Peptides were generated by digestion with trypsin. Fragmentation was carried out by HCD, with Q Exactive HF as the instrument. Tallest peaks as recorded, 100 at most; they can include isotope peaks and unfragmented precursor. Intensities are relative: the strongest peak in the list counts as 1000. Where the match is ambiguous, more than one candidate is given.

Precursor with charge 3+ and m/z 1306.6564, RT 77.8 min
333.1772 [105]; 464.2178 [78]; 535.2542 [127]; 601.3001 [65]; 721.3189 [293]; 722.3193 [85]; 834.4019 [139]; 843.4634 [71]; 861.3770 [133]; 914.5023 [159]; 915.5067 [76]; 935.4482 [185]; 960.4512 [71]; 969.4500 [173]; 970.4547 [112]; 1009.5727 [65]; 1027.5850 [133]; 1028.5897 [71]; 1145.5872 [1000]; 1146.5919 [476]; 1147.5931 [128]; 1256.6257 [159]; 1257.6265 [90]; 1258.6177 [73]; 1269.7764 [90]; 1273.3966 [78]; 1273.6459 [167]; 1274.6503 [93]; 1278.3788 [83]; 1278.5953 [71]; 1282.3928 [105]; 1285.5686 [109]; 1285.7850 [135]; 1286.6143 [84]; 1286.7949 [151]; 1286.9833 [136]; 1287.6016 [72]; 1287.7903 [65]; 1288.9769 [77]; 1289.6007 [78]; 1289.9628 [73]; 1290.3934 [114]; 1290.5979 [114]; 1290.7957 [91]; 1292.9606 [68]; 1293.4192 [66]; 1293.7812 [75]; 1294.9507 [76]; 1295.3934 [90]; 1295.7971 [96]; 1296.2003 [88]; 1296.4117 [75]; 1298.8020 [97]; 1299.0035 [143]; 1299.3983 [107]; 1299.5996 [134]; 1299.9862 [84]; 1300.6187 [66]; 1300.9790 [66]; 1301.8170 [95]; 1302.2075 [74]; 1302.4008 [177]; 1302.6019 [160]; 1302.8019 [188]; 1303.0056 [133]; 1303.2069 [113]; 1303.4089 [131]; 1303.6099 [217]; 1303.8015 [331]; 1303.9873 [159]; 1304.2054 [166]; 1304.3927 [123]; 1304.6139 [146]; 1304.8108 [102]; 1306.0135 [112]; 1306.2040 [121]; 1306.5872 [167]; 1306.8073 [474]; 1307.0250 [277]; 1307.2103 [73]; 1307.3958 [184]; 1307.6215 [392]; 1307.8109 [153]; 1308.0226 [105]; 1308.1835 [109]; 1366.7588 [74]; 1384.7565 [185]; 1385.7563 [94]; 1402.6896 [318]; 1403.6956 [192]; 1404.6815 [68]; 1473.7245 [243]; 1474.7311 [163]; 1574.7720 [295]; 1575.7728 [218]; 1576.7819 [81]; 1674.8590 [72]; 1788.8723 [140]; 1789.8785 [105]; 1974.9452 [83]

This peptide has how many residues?
Residues: 37.

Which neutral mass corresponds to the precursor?
In daltons, 3916.947, from (m/z − 1.00728) × 3.

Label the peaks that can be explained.
333.1772 [y3] | 464.2178 [y4] | 535.2542 [y5] | 721.3189 [y7] | 834.4019 [y8] | 935.4482 [y9] | 1145.5872 [y11] | 1273.6459 [y12] | 1402.6896 [y13] | 1473.7245 [y14] | 1574.7720 [y15] | 1788.8723 [y17] | 1974.9452 [y18] | 843.4634 [b8] | 914.5023 [b9] | 1027.5850 [b10] | 1384.7565 [b14] | 1256.6257 [y12-NH3] | 1009.5727 [b10-H2O] | 601.3001 [int(PSTMLA)] | 722.3193 [y7 isotope] | 915.5067 [b9 isotope] | 1028.5897 [b10 isotope] | 1146.5919 [y11 isotope] | 1147.5931 [y11 2nd isotope] | 1257.6265 [y12-NH3 isotope] | 1274.6503 [y12 isotope] | 1385.7563 [b14 isotope] | 1403.6956 [y13 isotope] | 1474.7311 [y14 isotope] | 1575.7728 [y15 isotope] | 1576.7819 [y15 2nd isotope] | 1789.8785 [y17 isotope]

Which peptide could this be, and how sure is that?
{"VLTPSTMLALGTQAPDFSLWDVTAEQPLTLGEAMGEK": 0.99}

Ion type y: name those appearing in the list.
y3, y4, y5, y7, y8, y9, y11, y12, y13, y14, y15, y17 and y18.